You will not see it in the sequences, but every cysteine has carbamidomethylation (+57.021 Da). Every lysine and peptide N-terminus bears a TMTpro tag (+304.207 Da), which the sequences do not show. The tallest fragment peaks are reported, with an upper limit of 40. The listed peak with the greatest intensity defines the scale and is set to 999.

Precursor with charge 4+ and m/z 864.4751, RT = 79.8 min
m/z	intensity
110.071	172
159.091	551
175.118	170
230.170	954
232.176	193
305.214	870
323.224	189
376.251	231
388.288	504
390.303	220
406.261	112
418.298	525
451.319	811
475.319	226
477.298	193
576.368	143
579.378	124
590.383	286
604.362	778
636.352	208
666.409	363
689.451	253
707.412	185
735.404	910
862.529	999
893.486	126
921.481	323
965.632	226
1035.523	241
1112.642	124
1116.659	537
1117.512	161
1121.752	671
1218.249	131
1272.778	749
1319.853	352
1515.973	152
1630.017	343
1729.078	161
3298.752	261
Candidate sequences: {"LGEMWNNTAADDKQPYEKK": "90%"}
PTMs: only the fixed ones
Intensity explained: 45%
Precursor neutral mass: 3453.871 Da
Order taken from the database: N7-Q14, P15-K18
Fragment ions: 159.091 [imm W] | 305.214 [tag ion] | 390.303 [a(1)] | 418.298 [b(1)] | 451.319 [y(1)] | 475.319 [b(2)] | 576.368 [a(3)] | 604.362 [b(3)] | 707.412 [a(4)] | 735.404 [b(4)] | 893.486 [a(5)] | 921.481 [b(5)] | 1035.523 [b(6)] | 1272.778 [y(5)]

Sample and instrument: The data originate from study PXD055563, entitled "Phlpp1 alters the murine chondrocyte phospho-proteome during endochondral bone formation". Sample source (organism): Mus musculus. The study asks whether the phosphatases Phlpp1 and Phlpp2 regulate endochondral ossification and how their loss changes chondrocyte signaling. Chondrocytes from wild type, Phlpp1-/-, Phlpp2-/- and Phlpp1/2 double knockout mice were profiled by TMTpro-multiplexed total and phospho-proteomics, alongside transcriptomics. Sample details: material: chondrocytes; extract: total protein (unenriched); fraction: 11. Digested with trypsin. Data acquired on Orbitrap Fusion Lumos.